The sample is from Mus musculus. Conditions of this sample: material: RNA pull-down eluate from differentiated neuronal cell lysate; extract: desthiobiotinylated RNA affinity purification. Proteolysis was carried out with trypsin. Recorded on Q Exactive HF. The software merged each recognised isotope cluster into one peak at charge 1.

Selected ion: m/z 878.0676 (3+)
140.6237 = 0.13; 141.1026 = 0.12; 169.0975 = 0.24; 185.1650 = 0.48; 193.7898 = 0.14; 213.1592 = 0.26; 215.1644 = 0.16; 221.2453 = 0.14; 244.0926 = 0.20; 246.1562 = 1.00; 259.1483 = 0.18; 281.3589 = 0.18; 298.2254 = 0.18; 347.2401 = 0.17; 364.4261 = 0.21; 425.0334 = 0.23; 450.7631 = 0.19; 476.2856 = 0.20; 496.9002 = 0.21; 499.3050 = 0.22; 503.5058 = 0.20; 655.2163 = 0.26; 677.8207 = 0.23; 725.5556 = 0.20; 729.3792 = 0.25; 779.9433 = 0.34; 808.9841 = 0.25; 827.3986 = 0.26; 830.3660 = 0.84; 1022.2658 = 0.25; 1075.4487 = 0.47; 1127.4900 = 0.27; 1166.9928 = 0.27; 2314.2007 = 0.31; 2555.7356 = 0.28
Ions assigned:
244.0926: b3-H2O+
246.1562: y2+
Peptide candidates:
- SSSTAYMLVSSLTSEDSAVYFC[Carbamidomethyl]AR (60%)
Precursor neutral mass: 2631.181 Da